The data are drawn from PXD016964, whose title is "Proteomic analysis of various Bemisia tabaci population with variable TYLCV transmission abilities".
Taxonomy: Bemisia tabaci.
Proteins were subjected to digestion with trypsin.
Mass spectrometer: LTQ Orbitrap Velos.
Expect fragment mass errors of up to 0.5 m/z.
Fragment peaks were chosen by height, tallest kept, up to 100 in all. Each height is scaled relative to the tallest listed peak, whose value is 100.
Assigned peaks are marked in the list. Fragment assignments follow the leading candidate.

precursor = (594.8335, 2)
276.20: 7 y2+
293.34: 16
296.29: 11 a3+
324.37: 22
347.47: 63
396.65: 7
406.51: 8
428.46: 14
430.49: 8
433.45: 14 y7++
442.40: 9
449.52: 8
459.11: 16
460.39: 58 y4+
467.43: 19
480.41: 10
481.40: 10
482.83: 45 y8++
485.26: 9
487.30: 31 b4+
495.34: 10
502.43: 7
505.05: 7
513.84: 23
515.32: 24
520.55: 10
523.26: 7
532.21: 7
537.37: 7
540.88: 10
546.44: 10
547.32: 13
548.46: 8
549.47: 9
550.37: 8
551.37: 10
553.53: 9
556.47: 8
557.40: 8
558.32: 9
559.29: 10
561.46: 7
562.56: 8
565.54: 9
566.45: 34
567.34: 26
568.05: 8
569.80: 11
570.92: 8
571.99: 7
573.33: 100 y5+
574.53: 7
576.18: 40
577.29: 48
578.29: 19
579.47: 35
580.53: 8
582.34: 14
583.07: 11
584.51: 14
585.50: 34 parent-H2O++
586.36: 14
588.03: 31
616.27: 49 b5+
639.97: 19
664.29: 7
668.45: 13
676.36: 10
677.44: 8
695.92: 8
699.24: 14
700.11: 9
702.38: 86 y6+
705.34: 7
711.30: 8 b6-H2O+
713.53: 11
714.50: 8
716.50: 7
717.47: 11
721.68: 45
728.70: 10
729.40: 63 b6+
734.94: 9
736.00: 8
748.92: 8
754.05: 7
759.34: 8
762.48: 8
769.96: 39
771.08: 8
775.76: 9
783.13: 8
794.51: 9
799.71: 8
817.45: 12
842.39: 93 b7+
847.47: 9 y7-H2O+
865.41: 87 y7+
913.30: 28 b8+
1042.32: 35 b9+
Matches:
* [Gln->pyro-Glu]-QLVYELIAEK: 0.90
Chemical formula: C56H89N11O17
Precursor mass error: +7.3 ppm
Share of listed intensity explained: 40%
Backbone bonds with an ion: 8 of 9
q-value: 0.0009